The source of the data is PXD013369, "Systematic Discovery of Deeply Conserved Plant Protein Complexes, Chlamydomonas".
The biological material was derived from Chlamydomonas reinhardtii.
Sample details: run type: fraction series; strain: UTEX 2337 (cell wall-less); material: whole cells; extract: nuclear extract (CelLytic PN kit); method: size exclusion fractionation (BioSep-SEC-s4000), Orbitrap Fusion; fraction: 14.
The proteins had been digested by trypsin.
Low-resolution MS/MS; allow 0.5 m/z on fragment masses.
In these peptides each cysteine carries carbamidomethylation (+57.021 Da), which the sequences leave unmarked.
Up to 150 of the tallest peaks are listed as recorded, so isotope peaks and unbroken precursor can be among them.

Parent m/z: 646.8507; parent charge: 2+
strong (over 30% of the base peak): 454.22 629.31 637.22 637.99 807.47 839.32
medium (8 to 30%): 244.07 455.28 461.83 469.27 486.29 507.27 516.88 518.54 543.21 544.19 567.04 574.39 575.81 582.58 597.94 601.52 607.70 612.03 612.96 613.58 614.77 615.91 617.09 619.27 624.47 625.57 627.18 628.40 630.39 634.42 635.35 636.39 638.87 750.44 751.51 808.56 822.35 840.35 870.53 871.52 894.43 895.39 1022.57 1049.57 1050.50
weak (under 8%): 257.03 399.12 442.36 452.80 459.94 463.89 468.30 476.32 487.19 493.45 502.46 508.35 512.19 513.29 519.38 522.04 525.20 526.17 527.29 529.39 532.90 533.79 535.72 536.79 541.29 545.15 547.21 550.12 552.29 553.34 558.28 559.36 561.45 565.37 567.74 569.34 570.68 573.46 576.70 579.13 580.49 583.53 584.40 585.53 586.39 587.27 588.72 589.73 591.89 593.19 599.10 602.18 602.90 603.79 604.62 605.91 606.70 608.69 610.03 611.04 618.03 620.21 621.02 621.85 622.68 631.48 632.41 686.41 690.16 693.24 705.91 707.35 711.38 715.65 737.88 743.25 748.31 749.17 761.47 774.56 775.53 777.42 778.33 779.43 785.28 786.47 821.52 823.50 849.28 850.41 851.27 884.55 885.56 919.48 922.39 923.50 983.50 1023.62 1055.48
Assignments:
244.07	y2
454.22	y4
582.58	y5
750.44	y7
807.47	y8
894.43	y9
1022.57	y10
575.81	y11(2+)
399.12	b4
486.29	b5
543.21	b6
711.38	b8
839.32	b9
1049.57	b11
468.30	b5-18
469.27	b5-17
525.20	b6-18
822.35	b9-17
637.99	p-18(2+)
455.28	y4+i
487.19	b5+i
583.53	y5+i
751.51	y7+i
808.56	y8+i
823.50	b9-17+i
840.35	b9+i
895.39	y9+i
1023.62	y10+i
1050.50	b11+i
Interpretation: AAQQSGPAQPLPK
Chance of being right: 99%
Next best: nothing close
Modified residues: none
Molecular formula: C56H93N17O18
Theoretical neutral mass: 1291.6884 Da
Precursor error: -1.2 ppm
Matched intensity: 35%
Backbone bonds with an ion: 8 of 12
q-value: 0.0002
Protein's organism: Chlamydomonas reinhardtii
Observed mass: 1291.687 Da
Order taken from the database: P7-A8, P10-L11, P12-K13